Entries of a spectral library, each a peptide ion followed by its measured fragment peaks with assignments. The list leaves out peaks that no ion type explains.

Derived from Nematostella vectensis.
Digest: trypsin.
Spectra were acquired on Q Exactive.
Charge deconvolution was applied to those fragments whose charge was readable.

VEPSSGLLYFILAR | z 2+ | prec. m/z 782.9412
BEGIN PEAKS
120.081 : 130 = immonium F
136.076 : 182 = immonium Y
157.097 : 170 = int(PS-CO)
167.082 : 71 = int(PS-H2O)
175.120 : 100 = y1
185.092 : 153 = int(PS)
201.123 : 246 = a2
229.118 : 129 = b2
246.155 : 24 = y2
254.113 : 106 = int(PSS-H2O)
258.143 : 23 = int(SGL)
261.159 : 18 = int(FI)
272.123 : 26 = int(PSS)
311.137 : 20 = int(YF)
329.145 : 52 = int(PSSG)
359.240 : 75 = y3
424.220 : 60 = int(LYF)
442.229 : 111 = int(PSSGL)
472.324 : 55 = y4
537.304 : 42 = int(LLYF)
555.315 : 69 = int(PSSGLL)
619.393 : 226 = y5
895.537 : 401 = y7
1008.625 : 75 = y8
1065.639 : 203 = y9
1152.678 : 382 = y10
1239.709 : 294 = y11
1336.761 : 999 = y12
END PEAKS
Est. probability: 99%